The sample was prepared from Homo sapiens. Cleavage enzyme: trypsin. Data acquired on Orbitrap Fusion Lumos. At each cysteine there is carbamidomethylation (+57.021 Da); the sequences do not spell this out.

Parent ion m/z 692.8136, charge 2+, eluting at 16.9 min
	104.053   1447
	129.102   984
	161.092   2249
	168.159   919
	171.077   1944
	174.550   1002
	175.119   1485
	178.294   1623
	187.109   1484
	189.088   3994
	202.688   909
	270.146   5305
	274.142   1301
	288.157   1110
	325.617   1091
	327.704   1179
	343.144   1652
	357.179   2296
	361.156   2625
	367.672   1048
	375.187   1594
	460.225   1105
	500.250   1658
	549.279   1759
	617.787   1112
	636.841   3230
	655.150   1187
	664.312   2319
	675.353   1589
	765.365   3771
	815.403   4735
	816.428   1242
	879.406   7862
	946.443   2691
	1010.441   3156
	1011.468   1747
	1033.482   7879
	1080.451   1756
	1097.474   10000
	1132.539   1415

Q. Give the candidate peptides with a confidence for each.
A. TSVSMNTDNLM(ox)R (prob. 99%)

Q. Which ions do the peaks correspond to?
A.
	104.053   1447 immonium M
	129.102   984 ?
	161.092   2249 a2
	168.159   919 ?
	171.077   1944 b2-H2O
	174.550   1002 ?
	175.119   1485 y1
	178.294   1623 ?
	187.109   1484 int. SV
	189.088   3994 b2
	202.688   909 ?
	270.146   5305 b3-H2O
	274.142   1301 int. SVS
	288.157   1110 b3
	325.617   1091 ?
	327.704   1179 ?
	343.144   1652 ?
	357.179   2296 b4-H2O
	361.156   2625 ?
	367.672   1048 ?
	375.187   1594 b4
	460.225   1105 ?
	500.250   1658 ?
	549.279   1759 y4
	617.787   1112 ?
	636.841   3230 ?
	655.150   1187 ?
	664.312   2319 y5
	675.353   1589 ?
	765.365   3771 y6
	815.403   4735 y7-CH4SO
	816.428   1242 ?
	879.406   7862 y7
	946.443   2691 y8-CH4SO
	1010.441   3156 y8
	1011.468   1747 ?
	1033.482   7879 y9-CH4SO
	1080.451   1756 y9-NH3
	1097.474   10000 y9
	1132.539   1415 y10-CH4SO

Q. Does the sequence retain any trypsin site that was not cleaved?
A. Count: 0.

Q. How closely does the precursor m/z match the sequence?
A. Referenced to the computed m/z of 692.8134, the error is +0.3 ppm.

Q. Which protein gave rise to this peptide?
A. DNA-directed RNA polymerase I subunit RPA2 (POLR1B, Q9H9Y6), residues 407 to 418.